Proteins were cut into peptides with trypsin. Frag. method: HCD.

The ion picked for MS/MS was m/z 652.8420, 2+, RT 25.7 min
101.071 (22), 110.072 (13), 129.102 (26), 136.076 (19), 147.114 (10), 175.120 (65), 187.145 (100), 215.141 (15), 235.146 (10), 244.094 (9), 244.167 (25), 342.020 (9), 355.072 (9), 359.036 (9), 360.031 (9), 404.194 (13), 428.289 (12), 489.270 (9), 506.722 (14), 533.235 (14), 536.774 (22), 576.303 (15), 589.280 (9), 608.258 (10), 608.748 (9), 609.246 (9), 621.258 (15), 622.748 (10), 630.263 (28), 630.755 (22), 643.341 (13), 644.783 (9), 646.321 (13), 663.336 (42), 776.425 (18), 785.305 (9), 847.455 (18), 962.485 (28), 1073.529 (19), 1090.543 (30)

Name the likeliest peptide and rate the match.
TIQDALSSGSTPK
Match probability: 0.99

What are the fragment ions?
147.114 -> y1, 244.167 -> y2, 489.270 -> y5, 576.303 -> y6, 663.336 -> y7, 776.425 -> y8, 847.455 -> y9, 962.485 -> y10, 1090.543 -> y11, 215.141 -> b2, 129.102 -> y1-18, 536.774 -> y11-18(2+), 187.145 -> a2, 244.094 -> int. QD, 101.071 -> imm. Q